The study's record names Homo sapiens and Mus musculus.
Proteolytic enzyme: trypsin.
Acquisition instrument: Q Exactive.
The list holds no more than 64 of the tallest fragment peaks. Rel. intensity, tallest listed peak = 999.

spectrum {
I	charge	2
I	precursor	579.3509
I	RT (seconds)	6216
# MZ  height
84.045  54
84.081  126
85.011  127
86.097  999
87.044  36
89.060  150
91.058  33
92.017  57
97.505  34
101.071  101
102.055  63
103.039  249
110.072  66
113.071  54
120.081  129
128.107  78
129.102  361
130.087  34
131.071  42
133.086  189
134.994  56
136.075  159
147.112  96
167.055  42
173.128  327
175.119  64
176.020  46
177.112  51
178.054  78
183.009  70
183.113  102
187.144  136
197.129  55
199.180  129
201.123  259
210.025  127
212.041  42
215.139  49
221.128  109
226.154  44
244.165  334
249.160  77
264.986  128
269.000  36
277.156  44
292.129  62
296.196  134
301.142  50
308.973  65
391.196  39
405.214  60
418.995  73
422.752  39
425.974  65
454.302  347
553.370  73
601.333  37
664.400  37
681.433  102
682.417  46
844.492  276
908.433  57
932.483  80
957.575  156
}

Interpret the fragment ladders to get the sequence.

For precursor m/z 579.3509 and charge 2+: neutral mass 1156.687 Da.

The y ions, taken from the C-terminus, build up from water plus a proton (19.018):
y1 147.112: +128.094 = K
y2 244.165: +97.053 = P
y4 454.302: +210.137 = a gap, perhaps L/I + P
y5 553.370: +99.068 = V
y6 681.433: +128.063 = Q
y7 844.492: +163.059 = Y
y8 957.575: +113.083 = L/I
Step from the final y ion to the whole peptide (MH+): 200.12 = a gap, perhaps L/I + S, or T + V

Result: [200.12 Da]LYQV[210.137 Da]PK, incomplete where a mass is shown. Read L as L or I.

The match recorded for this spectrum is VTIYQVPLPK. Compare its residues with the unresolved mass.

200.12 Da is VT, whose residues add up to 200.116.
210.137 Da is PL, whose residues add up to 210.137.
Whole peptide: calculated 1156.686 Da, measured 1156.687.

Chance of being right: 0.99
Fragment matches:
imm Q-NH3	84.05
imm K-NH3	84.08
imm L/I	86.10
imm Q	101.07
y1-H2O	129.10
y1-NH3	130.09
imm Y	136.08
y1	147.11
a2	173.13
b2-H2O	183.11
internal-TI-CO	187.14
internal-VP	197.13
b2	201.12
internal-TI	215.14
y2-H2O	226.15
y2	244.17
internal-IY-CO	249.16
internal-IY	277.16
internal-YQ	292.13
b3-H2O	296.20
internal-YQV	391.20
internal-IYQ	405.21
y7++	422.75
y4	454.30
y5	553.37
y6-NH3	664.40
y6	681.43
y7	844.49
y8	957.58